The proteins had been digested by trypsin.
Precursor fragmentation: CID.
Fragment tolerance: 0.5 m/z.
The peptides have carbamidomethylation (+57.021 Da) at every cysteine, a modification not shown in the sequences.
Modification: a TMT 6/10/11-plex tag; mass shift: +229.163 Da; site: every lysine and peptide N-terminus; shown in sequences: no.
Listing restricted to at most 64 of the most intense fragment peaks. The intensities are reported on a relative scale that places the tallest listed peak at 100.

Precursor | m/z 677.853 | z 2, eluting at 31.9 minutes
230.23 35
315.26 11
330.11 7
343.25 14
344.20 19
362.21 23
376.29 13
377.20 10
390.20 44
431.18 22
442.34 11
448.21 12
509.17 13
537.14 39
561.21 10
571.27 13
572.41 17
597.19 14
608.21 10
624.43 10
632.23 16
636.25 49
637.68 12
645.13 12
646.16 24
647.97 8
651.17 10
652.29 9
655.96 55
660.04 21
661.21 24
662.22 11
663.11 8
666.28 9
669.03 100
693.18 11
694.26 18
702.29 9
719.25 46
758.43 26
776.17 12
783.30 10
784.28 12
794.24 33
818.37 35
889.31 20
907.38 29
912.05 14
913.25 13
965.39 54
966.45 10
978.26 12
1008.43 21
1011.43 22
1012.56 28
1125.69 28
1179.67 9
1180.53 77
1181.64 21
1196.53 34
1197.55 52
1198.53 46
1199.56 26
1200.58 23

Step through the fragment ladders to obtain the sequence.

Precursor record: m/z 677.853 | charge 2+ | neutral mass 1353.691 Da.

y ladder as read from the C-terminus, with water plus a proton (19.018) as the base:
y(n) 448.21: +429.19 = a stretch that the mass alone does not identify
y(n) 561.21: +113.00 = L/I
y(n) 662.22: +101.01 = T
y(n) 719.25: +57.03 = G
y(n) 818.37: +99.12 = V
y(n) 965.39: +147.02 = F
From: last y ion; to: whole peptide (MH+); difference: 389.31 = C(+57.02) with the terminal +229.16

b ions: N-terminus first, starting mass one proton (1.007):
b1 390.20: +389.19 = C(+57.02) with the terminal +229.16
b2 537.14: +146.94 = F
b3 636.25: +99.11 = V
b4 693.18: +56.93 = G
b5 794.24: +101.06 = T
b6 907.38: +113.14 = L/I
b7 1008.43: +101.05 = T
b9 1180.53: +172.10 = a gap that fits A + T, or D + G (order open)
From the last b ion to the whole peptide (MH+ - H2O): 156.16 = R

Putting the steps together: CFVGTLT<gap 172.10>R. This is not a full sequence. Mass does not tell L from I, so L stands for either.

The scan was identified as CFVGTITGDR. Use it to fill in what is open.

172.10: GD, 172.048 by calculation
Whole peptide: calculated 1353.691 Da, measured 1353.691.

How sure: 99%
Fragment annotation: 448.21 y4, 561.21 y5, 662.22 y6, 719.25 y7, 818.37 y8, 965.39 y9, 390.20 b1, 537.14 b2, 636.25 b3, 693.18 b4, 794.24 b5, 907.38 b6, 1008.43 b7, 1180.53 b9, 330.11 y3-NH3, 702.29 y7-NH3, 889.31 b6-H2O, 509.17 a2, 608.21 a3, 669.03 precursor-H2O++, 966.45 y9 iso1, 1181.64 b9 iso1